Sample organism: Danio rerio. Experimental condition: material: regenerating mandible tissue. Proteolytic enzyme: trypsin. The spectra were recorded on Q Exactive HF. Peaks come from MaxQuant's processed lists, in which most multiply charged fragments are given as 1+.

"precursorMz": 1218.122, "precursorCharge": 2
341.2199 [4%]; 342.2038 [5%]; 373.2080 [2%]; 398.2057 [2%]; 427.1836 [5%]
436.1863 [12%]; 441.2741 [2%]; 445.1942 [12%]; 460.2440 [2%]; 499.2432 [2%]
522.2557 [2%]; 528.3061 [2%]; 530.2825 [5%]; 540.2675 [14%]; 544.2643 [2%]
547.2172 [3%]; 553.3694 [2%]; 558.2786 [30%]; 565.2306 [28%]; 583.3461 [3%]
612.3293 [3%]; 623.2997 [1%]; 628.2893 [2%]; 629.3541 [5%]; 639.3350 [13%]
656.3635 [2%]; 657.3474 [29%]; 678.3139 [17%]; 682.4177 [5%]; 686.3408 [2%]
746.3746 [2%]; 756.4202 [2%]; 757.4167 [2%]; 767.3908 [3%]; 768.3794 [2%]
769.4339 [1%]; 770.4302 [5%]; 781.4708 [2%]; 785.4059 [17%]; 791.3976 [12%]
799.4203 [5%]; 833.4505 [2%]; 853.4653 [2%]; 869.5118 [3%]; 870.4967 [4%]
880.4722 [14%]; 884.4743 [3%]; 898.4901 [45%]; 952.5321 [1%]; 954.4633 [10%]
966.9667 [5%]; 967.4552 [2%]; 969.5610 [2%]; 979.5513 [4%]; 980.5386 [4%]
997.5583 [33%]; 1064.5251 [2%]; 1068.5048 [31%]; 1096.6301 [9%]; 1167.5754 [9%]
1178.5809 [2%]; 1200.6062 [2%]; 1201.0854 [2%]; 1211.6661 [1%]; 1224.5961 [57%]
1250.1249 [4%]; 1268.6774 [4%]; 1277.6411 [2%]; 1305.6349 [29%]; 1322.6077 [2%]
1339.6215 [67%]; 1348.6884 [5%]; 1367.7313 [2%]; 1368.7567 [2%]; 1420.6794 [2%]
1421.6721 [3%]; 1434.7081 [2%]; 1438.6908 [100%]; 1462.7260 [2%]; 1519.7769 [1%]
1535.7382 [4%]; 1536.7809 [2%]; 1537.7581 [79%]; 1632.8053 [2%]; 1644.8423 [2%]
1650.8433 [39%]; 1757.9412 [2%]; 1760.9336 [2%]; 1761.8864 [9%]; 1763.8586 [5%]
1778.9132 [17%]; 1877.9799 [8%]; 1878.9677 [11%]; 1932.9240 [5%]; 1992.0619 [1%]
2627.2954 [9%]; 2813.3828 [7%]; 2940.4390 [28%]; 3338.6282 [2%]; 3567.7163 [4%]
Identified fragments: {"436.1863": "y3", "565.2306": "y4", "678.3139": "y5", "791.3976": "y6", "954.4633": "y7", "1068.5048": "y8", "1167.5754": "y9", "1224.5961": "y10", "1339.6215": "y11", "1438.6908": "y12", "1537.7581": "y13", "1650.8433": "y14", "1778.9132": "y15", "1877.9799": "y16", "445.1942": "b4", "558.2786": "b5", "657.3474": "b6", "785.4059": "b7", "898.4901": "b8", "997.5583": "b9", "1096.6301": "b10", "1268.6774": "b12", "1644.8423": "b15", "1757.9412": "b16", "547.2172": "y4-18", "1322.6077": "y11-17", "1420.6794": "y12-18", "1421.6721": "y12-17", "1761.8864": "y15-17", "427.1836": "b4-18", "540.2675": "b5-18", "639.3350": "b6-18", "767.3908": "b7-18", "768.3794": "b7-17", "880.4722": "b8-18", "979.5513": "b9-18", "980.5386": "b9-17", "530.2825": "a5", "629.3541": "a6", "870.4967": "a8", "969.5610": "a9", "341.2199": "internal LVQ", "342.2038": "internal VEL", "441.2741": "internal VELV", "1878.9677": "y16 M+1"}
First choice: SEVELVQLVVDGVNYLIEC(+57.02)EK (99%)
Matched intensity: 80% | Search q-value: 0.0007 | From protein: Creatine kinase S-type, mitochondrial (ckmt2a, A0A2R9YJH5) | Protein's organism: Danio rerio